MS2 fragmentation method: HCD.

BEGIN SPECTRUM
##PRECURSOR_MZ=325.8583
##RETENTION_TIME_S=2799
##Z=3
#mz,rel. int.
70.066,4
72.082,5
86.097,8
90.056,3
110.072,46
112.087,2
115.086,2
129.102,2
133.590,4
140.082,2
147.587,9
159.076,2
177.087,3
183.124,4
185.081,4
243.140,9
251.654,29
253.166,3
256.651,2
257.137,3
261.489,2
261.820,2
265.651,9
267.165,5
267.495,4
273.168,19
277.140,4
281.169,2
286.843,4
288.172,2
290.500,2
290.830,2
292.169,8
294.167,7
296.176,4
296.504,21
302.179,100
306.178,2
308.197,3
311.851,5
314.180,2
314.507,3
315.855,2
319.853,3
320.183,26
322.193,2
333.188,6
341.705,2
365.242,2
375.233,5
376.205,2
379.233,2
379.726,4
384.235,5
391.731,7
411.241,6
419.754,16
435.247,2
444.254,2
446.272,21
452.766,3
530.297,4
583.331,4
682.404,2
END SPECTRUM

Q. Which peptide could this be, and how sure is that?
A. HRVHLRSA
Posterior probability: 99%

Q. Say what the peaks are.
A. H immonium 110.072; parent-NH3^3 320.183; y4 446.272; y7^2 419.754; b2^2 147.587; b4^2 265.651; L/I immonium 86.097; y5^2 292.169; b6-NH3^2 391.731; b2 294.167; y3 333.188; y7-NH3^2 411.241; V immonium 72.082; b2-NH3 277.140; b4 530.297; y5 583.331; b4-NH3^2 257.137; y2 177.087; y1 90.056; parent-H2O^3 319.853; y6 682.404; b7-NH3^2 435.247; R-NH3 immonium 112.087; b5^2 322.193; a3 365.242; y6^2 341.705; y2-H2O 159.076

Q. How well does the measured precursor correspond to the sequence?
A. The mass error is +0.9 ppm, as the calculated m/z is 325.8580.

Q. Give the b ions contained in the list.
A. b2, b4 and b5.

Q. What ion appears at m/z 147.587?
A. Identity of m/z 147.587: b2^2 - the first 2 residues (HR), charge 2+.

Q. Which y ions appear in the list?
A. y1, y2, y3, y4, y5, y6 and y7.